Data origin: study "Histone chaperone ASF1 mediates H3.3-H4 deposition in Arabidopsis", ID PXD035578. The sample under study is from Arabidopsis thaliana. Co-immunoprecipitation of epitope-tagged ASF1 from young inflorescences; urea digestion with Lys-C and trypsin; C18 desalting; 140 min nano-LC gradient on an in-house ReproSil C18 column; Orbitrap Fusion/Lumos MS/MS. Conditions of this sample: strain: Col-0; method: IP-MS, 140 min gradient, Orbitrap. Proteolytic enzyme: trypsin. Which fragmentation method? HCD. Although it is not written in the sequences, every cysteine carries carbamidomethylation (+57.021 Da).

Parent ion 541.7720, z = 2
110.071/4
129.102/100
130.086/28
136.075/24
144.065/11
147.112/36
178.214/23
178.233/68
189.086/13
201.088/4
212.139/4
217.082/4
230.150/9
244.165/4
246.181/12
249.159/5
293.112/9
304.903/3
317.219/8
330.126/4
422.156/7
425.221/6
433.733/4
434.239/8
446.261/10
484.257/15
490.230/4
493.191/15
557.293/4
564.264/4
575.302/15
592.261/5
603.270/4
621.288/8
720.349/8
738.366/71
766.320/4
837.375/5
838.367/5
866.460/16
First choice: DTKYEEAVK
How sure: very strong
Could also be: n/a
Modified residues: none | Formula: C47H75N11O18 | Theoretical neutral mass: 1081.5292 Da | Precursor error: +0.3 ppm | Matched intensity: 73% | Bond coverage: 8 of 8 | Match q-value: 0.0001 | Measured neutral mass: 1081.529 Da
Annotated peaks: 129.102 = y1-18, 738.366 = y6, 147.112 = y1, 130.086 = y1-17, 136.075 = imm Y, 866.460 = y7, 484.257 = y8(2+), 493.191 = int(YEEA), 575.302 = y5, 189.086 = a2, 246.181 = y2, 446.261 = y4, 293.112 = int(YE), 230.150 = int(TK), 720.349 = y6-18, 317.219 = y3, 422.156 = int(YEE), 425.221 = y7-17(2+), 490.230 = b4-18, 217.082 = b2, 433.733 = y7(2+), 766.320 = b6, 201.088 = int(EA), 212.139 = int(TK-18), 557.293 = y5-18, 330.126 = int(EEA)